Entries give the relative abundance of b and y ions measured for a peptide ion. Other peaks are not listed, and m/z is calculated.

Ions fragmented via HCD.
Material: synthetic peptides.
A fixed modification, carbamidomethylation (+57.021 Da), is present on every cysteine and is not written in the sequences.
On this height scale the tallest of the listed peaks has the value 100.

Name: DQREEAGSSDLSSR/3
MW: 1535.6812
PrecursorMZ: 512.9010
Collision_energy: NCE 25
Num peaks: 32
175.119 4 y1
231.637 6 y4²⁺
244.093 9 b2
262.151 13 y2
265.122 2 b4²⁺
289.151 3 y5²⁺
329.643 19 b5²⁺
332.667 15 y6²⁺
349.183 100 y3
365.162 23 b6²⁺
376.183 12 y7²⁺
393.672 19 b7²⁺
400.194 5 b3
404.693 5 y8²⁺
437.188 23 b8²⁺
440.212 4 y9²⁺
462.267 83 y4
480.704 4 b9²⁺
538.218 18 b10²⁺
577.294 89 y5
594.760 3 b11²⁺
647.305 16 y12²⁺
658.279 39 b5
664.326 73 y6
729.316 40 b6
751.358 24 y7
786.338 40 b7
808.380 30 y8
873.370 20 b8
879.417 6 y9
960.402 4 b9
1075.429 15 b10

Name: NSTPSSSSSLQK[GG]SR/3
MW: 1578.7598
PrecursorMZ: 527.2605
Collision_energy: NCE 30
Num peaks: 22
175.119 2 y1
202.082 15 b2
262.151 9 y2
303.130 4 b3
316.677 2 y4²⁺
373.219 3 y5²⁺
416.735 1 y6²⁺
460.251 2 y7²⁺
503.767 1 y8²⁺
504.289 18 y3
547.283 4 y9²⁺
590.799 5 y10²⁺
632.347 30 y4
639.326 100 y11²⁺
689.850 24 y12²⁺
733.366 1 y13²⁺
745.432 8 y5
832.464 9 y6
919.496 8 y7
1006.528 6 y8
1093.560 8 y9
1180.592 6 y10

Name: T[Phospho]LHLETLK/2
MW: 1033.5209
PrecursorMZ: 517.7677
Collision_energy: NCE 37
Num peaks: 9
147.113 100 y1
260.197 21 y2
361.245 24 y3
370.719 82 y6²⁺
427.261 7 y7²⁺
490.287 18 y4
603.371 62 y5
740.430 41 y6
853.514 6 y7

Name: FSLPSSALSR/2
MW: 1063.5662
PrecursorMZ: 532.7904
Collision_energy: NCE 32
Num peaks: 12
175.119 2 y1
235.108 13 b2
359.198 38 y7²⁺
375.235 2 y3
415.740 5 y8²⁺
446.272 2 y4
532.277 2 b5
533.304 11 y5
620.336 16 y6
717.389 100 y7
830.473 7 y8
917.505 6 y9

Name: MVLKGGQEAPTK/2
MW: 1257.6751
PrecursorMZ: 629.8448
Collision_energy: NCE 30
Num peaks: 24
147.113 16 y1
231.116 70 b2
248.160 5 y2
344.200 12 b3
345.213 46 y3
416.250 22 y4
422.223 4 b8²⁺
457.742 2 b9²⁺
458.248 42 y9²⁺
472.295 3 b4
506.268 3 b10²⁺
514.790 52 y10²⁺
529.317 2 b5
545.293 5 y5
564.325 9 y11²⁺
714.397 3 b7
730.373 11 y7
787.394 100 y8
843.439 7 b8
914.476 16 b9
915.489 53 y9
1028.573 35 y10
1112.577 4 b11
1127.642 3 y11

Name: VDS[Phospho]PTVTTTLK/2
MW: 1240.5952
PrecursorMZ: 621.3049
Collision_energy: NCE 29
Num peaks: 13
147.113 64 y1
215.103 37 b2
260.197 13 y2
361.245 9 y3
382.101 35 b3
430.758 35 y8²⁺
462.292 25 y4
563.340 93 y5
662.408 42 y6
763.456 32 y7
860.509 100 y8
1095.497 11 b10
1142.534 21 y10